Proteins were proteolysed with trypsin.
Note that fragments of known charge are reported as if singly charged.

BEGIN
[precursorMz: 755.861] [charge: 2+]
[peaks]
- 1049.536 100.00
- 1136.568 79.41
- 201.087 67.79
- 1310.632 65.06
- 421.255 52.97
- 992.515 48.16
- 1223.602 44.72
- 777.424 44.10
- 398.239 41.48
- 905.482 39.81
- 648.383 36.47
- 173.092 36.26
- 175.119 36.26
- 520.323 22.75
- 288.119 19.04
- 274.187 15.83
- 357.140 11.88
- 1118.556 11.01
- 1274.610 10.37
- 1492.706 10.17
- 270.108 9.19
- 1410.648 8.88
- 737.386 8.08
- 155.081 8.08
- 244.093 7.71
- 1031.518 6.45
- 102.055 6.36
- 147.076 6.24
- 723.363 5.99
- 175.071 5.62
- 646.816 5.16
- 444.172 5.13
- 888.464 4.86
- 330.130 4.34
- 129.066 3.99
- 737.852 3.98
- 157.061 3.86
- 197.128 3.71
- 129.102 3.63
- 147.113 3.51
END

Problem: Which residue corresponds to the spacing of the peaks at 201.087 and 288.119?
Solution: The residue mass of serine (S) is 87.032, which matches the gap of 87.032.

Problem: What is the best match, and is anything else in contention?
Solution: AESSSGSQEQVFVR, probability 99%

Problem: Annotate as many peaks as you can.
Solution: imm(E) = 102.06, int(SS-CO) = 147.08, int(SS-H2O) = 157.06, a(2) = 173.09, int(SS) = 175.07, y(1) = 175.12, b(2) = 201.09, b(3)-H2O = 270.11, y(2) = 274.19, b(3) = 288.12, b(4)-H2O = 357.14, y(3) = 421.26, b(5)-H2O = 444.17, y(4) = 520.32, y(12)-H2O^2 = 646.82, y(5) = 648.38, y(6) = 777.42, y(7)-NH3 = 888.46, y(7) = 905.48, y(8) = 992.52, y(9)-H2O = 1031.52, y(9) = 1049.54, y(10)-H2O = 1118.56, y(10) = 1136.57, y(11) = 1223.60, y(12) = 1310.63

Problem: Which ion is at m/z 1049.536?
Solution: m/z 1049.536 is labelled y(9), which refers to the last 9 residues (GSQEQVFVR), charge 1+.

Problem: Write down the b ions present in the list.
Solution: b2 and b3.

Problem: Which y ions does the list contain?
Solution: y1, y2, y3, y4, y5, y6, y7, y8, y9, y10, y11 and y12.

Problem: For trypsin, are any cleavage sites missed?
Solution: No, none.